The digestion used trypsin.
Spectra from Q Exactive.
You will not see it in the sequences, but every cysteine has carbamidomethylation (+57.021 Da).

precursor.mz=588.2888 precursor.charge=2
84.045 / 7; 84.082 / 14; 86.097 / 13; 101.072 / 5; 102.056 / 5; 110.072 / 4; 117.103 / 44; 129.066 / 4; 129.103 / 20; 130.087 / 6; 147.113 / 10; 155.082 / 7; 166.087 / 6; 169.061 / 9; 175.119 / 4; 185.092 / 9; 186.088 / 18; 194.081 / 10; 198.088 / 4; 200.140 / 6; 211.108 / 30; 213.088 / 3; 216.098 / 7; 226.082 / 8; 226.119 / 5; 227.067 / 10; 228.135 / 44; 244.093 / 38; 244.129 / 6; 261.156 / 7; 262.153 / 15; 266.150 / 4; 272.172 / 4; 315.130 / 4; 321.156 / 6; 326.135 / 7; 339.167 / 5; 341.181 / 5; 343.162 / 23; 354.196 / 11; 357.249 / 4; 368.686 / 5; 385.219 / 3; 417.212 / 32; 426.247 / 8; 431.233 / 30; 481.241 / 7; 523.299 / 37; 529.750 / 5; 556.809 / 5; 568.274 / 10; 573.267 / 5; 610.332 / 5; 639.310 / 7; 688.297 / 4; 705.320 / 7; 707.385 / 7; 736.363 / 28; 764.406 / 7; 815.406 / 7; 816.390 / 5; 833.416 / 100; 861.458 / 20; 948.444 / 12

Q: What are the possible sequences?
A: VQDPPASGYNK [secure]

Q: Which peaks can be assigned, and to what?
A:
mz,ion
84.045,imm. Q-NH3
84.082,imm. K-NH3
101.072,imm. Q
129.103,y1-H2O
130.087,y1-NH3
147.113,y1
185.092,internal-DP-CO
198.088,internal-ASG-H2O
200.140,a2
211.108,b2-NH3
213.088,internal-DP
216.098,internal-ASG
228.135,b2
244.093,internal-QD
244.129,y2-NH3
261.156,y2
266.150,internal-PPA
326.135,b3-NH3
343.162,b3
368.686,y7++
417.212,y8++
481.241,y4
529.750,y10-H2O++
568.274,y5
573.267,internal-PPASGY
639.310,y6
736.363,y7
815.406,y8-H2O
816.390,y8-NH3
833.416,y8
948.444,y9

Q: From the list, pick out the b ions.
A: b2 and b3.

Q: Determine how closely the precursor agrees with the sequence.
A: Calculated m/z: 588.2882; error: +1.0 ppm.